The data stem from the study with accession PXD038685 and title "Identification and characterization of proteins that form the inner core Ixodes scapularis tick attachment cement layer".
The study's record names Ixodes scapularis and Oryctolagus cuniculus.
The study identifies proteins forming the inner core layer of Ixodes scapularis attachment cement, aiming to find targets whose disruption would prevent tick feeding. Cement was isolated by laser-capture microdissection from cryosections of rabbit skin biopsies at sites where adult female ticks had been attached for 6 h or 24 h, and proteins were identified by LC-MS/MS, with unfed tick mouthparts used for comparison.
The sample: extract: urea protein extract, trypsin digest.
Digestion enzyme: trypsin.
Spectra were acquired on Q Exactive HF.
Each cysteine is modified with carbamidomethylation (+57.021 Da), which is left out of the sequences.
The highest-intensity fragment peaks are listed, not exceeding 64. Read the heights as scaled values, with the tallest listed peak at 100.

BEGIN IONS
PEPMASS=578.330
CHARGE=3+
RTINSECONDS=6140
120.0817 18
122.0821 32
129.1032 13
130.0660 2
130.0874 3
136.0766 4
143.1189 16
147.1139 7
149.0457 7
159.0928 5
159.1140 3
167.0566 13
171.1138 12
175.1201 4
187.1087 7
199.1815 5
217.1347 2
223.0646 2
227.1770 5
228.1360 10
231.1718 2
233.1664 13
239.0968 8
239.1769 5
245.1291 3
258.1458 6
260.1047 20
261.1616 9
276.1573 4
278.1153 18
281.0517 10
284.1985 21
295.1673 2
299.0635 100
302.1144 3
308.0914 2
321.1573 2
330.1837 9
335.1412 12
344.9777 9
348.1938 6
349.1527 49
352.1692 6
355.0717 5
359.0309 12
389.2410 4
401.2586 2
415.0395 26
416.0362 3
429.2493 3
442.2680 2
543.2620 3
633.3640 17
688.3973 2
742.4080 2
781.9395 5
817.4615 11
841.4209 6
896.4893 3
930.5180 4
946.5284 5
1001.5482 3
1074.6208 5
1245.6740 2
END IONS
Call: VAGNFGLKEALPFLEK
How sure: secure, 99%
Calculated mass: 1731.9560 Da
Matched intensity: 23%
Bond coverage: 9 of 15
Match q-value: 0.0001
Order not shown by the fragments: N4-L7, E9-L11, P12-F13
Assigned peaks:
120.0817,imm F
129.1032,y1-H2O
130.0874,y1-NH3
143.1189,a2
147.1139,y1
171.1138,b2
228.1360,b3
258.1458,y2-H2O
276.1573,y2
389.2410,y3
429.2493,int(ALPF)
442.2680,int(LKEA)
633.3640,y5
781.9395,y14(2+)
817.4615,y15(2+)
946.5284,y8
1074.6208,y9